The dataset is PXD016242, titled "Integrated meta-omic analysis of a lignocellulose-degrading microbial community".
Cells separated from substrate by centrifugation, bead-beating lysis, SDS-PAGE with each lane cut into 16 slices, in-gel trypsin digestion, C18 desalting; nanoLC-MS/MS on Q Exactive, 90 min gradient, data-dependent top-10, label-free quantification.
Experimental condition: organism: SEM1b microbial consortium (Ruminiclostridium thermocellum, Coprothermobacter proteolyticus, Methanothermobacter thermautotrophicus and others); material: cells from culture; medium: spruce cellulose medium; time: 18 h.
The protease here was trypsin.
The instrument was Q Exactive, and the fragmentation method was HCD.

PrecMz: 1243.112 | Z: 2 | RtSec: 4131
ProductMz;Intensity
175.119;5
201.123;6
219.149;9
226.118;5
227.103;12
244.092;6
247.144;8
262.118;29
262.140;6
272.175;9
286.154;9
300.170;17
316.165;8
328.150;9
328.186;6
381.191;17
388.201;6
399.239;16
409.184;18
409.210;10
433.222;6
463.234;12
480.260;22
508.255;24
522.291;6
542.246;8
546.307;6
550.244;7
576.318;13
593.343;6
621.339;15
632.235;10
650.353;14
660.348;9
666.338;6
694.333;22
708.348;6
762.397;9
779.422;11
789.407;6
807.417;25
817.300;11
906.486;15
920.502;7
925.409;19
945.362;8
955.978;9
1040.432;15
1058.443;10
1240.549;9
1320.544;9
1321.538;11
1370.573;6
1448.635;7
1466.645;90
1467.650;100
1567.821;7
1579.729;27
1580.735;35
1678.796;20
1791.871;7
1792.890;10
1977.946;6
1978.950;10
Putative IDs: {"GGFFVWLVLPETVDC[+57.0215]DQLFDK": 0.99}
Modifications: carbamidomethylation on C15; Monoisotopic mass: 2484.2035 Da; Matched intensity: 78%; Bond coverage: 14 of 20; Protein match: Aminotransferase, class I (COPRO5265_0556, B5Y814); Protein positions: 332-352; Precursor neutral mass: 2484.209 Da; Residues whose order the peaks leave open: G1-F3, P10-E11, T12-V13, C15-D16, D20-K21
Labelled peaks: 201.123 int(TV), 219.149 int(FV-CO), 227.103 int(PE), 244.092 int(DQ), 247.144 int(FV), 262.118 b3, 262.140 y2, 272.175 int(WL-CO), 286.154 int(VW), 300.170 int(WL), 328.150 int(PET), 381.191 a4, 399.239 int(VWL), 409.184 b4, 409.210 y3, 433.222 int(FVW), 480.260 a5, 508.255 b5, 522.291 y4, 542.246 int(PETVD), 546.307 int(FVWL), 650.353 y5, 666.338 a6, 694.333 b6, 779.422 a7, 789.407 b7-H2O, 807.417 b7, 906.486 b8, 925.409 y7, 1040.432 y8, 1240.549 y10, 1448.635 y12-H2O, 1466.645 y12, 1467.650 y12 13C, 1579.729 y13, 1580.735 y13 13C, 1678.796 y14, 1791.871 y15, 1792.890 y15 13C, 1977.946 y16, 1978.950 y16 13C